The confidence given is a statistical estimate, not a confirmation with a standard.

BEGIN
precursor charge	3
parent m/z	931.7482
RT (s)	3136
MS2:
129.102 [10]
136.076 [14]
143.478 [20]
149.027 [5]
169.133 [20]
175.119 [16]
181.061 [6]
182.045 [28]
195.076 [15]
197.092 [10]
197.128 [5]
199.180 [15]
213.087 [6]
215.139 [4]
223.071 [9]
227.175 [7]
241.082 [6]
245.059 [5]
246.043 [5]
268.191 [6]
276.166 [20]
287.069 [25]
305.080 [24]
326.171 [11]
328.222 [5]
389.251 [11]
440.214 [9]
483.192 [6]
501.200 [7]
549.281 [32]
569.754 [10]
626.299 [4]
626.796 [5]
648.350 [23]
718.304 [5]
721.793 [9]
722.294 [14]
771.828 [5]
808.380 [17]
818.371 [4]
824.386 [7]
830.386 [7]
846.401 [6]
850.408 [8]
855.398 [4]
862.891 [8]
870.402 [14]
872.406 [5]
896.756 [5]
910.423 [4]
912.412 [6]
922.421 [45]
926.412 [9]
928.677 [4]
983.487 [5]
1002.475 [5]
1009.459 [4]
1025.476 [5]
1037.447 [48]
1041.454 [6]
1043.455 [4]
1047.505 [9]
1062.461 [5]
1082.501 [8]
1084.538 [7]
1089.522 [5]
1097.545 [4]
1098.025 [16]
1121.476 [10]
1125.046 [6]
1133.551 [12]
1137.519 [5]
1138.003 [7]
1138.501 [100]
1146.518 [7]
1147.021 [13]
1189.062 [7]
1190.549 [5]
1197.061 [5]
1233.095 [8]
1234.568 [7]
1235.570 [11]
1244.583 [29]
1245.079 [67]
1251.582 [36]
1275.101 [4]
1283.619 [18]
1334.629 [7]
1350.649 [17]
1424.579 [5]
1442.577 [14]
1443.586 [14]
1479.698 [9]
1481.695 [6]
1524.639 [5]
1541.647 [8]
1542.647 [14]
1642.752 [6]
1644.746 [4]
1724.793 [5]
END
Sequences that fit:
- (+43.01)-DM(+15.99)PVENYDKYEVLTDNC(+57.02)VC(+57.02)ITR - very low
- DM(+15.99)PVENYDK(+43.01)YEVLTDNC(+57.02)VC(+57.02)ITR - very low
Positional isomers that this scan does not fully resolve.
Neutral mass: 2792.223 Da
Annotation (best match):
m/z 175.119: y1
m/z 276.166: y2
m/z 389.251: y3
m/z 549.281: y4
m/z 648.350: y5
m/z 808.380: y6
m/z 922.421: y7
m/z 1037.447: y8
m/z 1138.501: y9
m/z 569.754: y9 2+
m/z 1251.582: y10
m/z 626.299: y10 2+
m/z 1350.649: y11
m/z 1479.698: y12
m/z 1642.752: y13
m/z 1146.518: y18 2+
m/z 1244.583: y20 2+
m/z 1443.586: b11
m/z 722.294: b11 2+
m/z 1542.647: b12
m/z 771.828: b12 2+
m/z 1121.476: y9-NH3
m/z 1234.568: y10-NH3
m/z 1137.519: y18-H2O 2+
m/z 1138.003: y18-NH3 2+
m/z 1235.570: y20-H2O 2+
m/z 1524.639: b12-H2O
m/z 169.133: int. PV-CO
m/z 197.128: int. PV
m/z 215.139: int. LT
m/z 326.171: int. PVE
m/z 440.214: int. PVEN
m/z 718.304: int. PVENYD
m/z 136.076: Y immonium
m/z 626.796: y10 2+ 13C
m/z 1147.021: y18 2+ 13C
m/z 1245.079: y20 2+ 13C

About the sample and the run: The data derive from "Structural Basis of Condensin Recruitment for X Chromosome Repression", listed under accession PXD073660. Organism(s): Caenorhabditis elegans. Conditions of this sample: treatment: BS3 cross-linking; dose: 0.5 mM BS3; extract: in-gel trypsin digest of cross-linked bands. The peptides result from digestion with trypsin. Which instrument? Orbitrap Ascend.